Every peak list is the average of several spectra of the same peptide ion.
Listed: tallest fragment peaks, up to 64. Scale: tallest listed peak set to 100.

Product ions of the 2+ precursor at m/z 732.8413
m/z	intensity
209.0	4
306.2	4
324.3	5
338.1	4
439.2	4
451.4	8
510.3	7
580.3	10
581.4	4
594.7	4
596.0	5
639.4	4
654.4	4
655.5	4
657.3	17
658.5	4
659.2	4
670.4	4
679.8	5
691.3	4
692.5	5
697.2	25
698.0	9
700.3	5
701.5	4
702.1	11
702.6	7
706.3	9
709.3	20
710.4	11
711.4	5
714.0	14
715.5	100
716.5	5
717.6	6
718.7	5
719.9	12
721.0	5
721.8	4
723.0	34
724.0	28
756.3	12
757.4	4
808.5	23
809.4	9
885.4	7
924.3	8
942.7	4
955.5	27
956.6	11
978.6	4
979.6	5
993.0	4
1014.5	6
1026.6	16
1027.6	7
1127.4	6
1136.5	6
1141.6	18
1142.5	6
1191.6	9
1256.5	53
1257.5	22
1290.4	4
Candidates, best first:
1. AHDDAFVEELYR | 0.99
Monoisotopic mass: 1463.6681 Da
Protein's organism: Schizosaccharomyces pombe
Order not fixed by the main ion series: none
Marked peaks:
209.0	4	b2
306.2	4	b3-H2O
324.3	5	b3
338.1	4	y2
439.2	4	b4
451.4	8	y3
510.3	7	b5
580.3	10	y4
581.4	4	y4 iso1
594.7	4	?
596.0	5	?
639.4	4	b6-H2O
654.4	4	?
655.5	4	?
657.3	17	b6
658.5	4	?
659.2	4	?
670.4	4	?
679.8	5	?
691.3	4	y5-H2O
692.5	5	?
697.2	25	y11(2+)
698.0	9	?
700.3	5	?
701.5	4	?
702.1	11	?
702.6	7	?
706.3	9	?
709.3	20	y5
710.4	11	y5 iso1
711.4	5	?
714.0	14	?
715.5	100	?
716.5	5	?
717.6	6	?
718.7	5	?
719.9	12	?
721.0	5	?
721.8	4	?
723.0	34	?
724.0	28	?
756.3	12	b7
757.4	4	b7 iso1
808.5	23	y6
809.4	9	y6 iso1
885.4	7	b8
924.3	8	?
942.7	4	?
955.5	27	y7
956.6	11	y7 iso1
978.6	4	?
979.6	5	?
993.0	4	?
1014.5	6	b9
1026.6	16	y8
1027.6	7	y8 iso1
1127.4	6	b10
1136.5	6	?
1141.6	18	y9
1142.5	6	y9 iso1
1191.6	9	?
1256.5	53	y10
1257.5	22	y10 iso1
1290.4	4	b11

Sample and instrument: The sample was prepared from Schizosaccharomyces pombe. Precursor fragmentation: CID. The fragment scans are low resolution (about ±0.5 m/z).